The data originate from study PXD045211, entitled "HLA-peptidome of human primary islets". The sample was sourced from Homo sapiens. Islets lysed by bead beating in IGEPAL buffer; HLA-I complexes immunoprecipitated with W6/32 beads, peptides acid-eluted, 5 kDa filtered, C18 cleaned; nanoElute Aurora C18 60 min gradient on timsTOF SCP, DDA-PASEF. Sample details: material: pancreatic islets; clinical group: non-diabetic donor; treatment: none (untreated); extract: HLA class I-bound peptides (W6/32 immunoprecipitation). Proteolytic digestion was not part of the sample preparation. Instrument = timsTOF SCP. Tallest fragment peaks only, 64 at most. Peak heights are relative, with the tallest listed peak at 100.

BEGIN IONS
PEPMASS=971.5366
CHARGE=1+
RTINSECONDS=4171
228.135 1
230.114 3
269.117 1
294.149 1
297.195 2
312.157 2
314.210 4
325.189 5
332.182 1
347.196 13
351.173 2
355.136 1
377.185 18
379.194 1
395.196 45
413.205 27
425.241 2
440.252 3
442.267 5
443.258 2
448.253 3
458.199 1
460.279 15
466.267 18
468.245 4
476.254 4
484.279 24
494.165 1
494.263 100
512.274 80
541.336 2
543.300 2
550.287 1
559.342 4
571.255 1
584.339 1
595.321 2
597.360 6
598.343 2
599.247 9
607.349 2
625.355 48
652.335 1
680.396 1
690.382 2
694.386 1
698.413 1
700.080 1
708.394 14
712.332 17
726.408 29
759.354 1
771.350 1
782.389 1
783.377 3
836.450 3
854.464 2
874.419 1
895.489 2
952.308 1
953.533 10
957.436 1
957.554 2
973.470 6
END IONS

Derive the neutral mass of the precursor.
Take the m/z, subtract 1.00728, multiply what remains by 1, and you get 970.529 Da.

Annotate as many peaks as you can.
347.196: y3 +TQV
460.279: y4 +I
559.342: y5 +V
312.157: b3 +(-17.03)-QLS
413.205: b4 +T
512.274: b5 +V
625.355: b6 +I
726.408: b7 +T
854.464: b8 +Q
228.135: y2-H2O
442.267: y4-H2O
443.258: y4-NH3
541.336: y5-H2O
395.196: b4-H2O
494.263: b5-H2O
607.349: b6-H2O
708.394: b7-H2O
836.450: b8-H2O
484.279: a5
597.360: a6
698.413: a7
953.533: prec-H2O
230.114: internal TQ
314.210: internal TVI

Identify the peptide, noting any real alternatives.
{"(-17.03)-QLSTVITQV": "high, 99%"}